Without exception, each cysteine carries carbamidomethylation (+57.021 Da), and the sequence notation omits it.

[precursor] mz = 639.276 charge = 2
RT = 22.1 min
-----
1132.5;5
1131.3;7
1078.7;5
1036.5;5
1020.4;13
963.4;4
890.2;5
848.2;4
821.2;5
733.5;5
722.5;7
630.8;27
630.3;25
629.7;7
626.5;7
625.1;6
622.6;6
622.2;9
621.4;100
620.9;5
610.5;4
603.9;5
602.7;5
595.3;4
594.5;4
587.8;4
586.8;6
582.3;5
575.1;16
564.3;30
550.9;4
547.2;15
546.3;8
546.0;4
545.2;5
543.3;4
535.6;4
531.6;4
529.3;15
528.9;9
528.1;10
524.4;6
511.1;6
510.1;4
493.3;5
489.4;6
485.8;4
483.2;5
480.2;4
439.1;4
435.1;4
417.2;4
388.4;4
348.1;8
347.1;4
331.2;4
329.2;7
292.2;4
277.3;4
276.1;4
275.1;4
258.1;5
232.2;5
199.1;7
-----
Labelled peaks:
275.1,y2 +QK
388.4,y3 +L
489.4,y4 +T
733.5,y6 +DE
963.4,y8 +DD
1020.4,y9 +G
575.1,y10^2 +E
545.2,b6
890.2,b9 +DET
528.1,b6-NH3
630.3,p-H2O^2
Peptide call: AGEGDDDETLQK, very high, 99%
Modified residues: none
Formula: C50H80N14O25
Calculated monoisotopic mass: 1276.5419 Da
Matched intensity: 18%
Bond coverage: 7 of 11
Species: Prymnesium parvum
Observed mass: 1276.537 Da

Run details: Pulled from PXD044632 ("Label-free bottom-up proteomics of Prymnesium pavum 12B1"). Source organism: Prymnesium parvum. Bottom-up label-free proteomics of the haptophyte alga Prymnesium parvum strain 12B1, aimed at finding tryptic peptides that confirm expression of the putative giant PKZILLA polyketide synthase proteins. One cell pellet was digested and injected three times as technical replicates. Sample conditions: strain: 12B1; material: lyophilized cell pellet; extract: tryptic peptides (urea/SDS lysate). Digest: trypsin. Instrument: Orbitrap Fusion; fragmentation: CID. Low-resolution MS/MS; allow 0.5 m/z on fragment masses.